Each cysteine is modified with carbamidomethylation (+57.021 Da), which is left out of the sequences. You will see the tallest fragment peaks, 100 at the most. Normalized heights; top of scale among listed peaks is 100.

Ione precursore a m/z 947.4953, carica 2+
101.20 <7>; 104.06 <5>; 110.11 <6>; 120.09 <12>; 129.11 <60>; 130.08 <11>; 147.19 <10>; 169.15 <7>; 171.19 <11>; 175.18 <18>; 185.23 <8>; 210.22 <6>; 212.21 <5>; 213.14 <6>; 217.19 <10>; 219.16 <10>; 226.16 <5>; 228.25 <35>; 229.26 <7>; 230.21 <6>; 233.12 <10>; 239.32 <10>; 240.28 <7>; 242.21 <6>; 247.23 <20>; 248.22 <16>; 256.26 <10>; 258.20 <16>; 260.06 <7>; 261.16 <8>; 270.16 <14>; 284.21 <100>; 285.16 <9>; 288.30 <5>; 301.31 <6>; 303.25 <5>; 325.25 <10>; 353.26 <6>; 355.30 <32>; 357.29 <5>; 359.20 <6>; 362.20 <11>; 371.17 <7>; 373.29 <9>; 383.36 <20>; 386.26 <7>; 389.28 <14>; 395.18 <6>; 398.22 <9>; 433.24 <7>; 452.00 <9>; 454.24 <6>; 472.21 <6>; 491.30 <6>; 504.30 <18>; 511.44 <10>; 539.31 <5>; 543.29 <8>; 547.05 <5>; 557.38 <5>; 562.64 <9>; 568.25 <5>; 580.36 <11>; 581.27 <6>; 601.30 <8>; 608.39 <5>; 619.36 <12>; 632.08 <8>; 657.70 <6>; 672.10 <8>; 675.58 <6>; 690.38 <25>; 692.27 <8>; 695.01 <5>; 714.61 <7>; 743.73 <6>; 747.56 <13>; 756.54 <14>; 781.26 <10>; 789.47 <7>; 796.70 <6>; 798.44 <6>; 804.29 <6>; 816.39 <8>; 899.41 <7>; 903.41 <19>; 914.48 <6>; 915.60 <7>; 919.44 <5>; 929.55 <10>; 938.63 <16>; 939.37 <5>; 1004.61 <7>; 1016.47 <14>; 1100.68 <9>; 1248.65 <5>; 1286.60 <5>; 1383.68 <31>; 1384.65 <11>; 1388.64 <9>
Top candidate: LGIVKPWNSTW[+31.9898]FANTK
Certainty: high, 90%
Calculated monoisotopic mass: 1892.9785 Da; Error: -1.3 ppm; Share of listed intensity explained: 40%; Precursor neutral mass: 1892.976 Da; Residues the ladder does not order: L1-G2, N8-S9
Peak labels:
Imm-F	120.09
y(1)-H2O	129.11
y(1)	147.19
b(2)	171.19
y(2)	248.22
a(3)	256.26
b(3)	284.21
a(4)	355.30
y(3)	362.20
b(4)	383.36
y(4)	433.24
b(5)	511.44
y(5)	580.36
y(5) M+1	581.27
b(6)	608.39
y(12)-H2O^2	747.56
y(12)^2	756.54
y(6)	798.44
y(7)	899.41
precursor-H2O^2	938.63
y(9)	1100.68
y(10)	1286.60
y(11)	1383.68
y(11) M+1	1384.65

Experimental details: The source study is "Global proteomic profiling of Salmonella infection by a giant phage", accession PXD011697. Sample conditions: organism: Salmonella enterica serovar Typhimurium; material: cells; medium: M9CA medium with glucose. Proteins were cut into peptides with trypsin. Data were collected on Orbitrap Fusion Lumos. Fragment masses are of low resolution, good to about 0.5 m/z.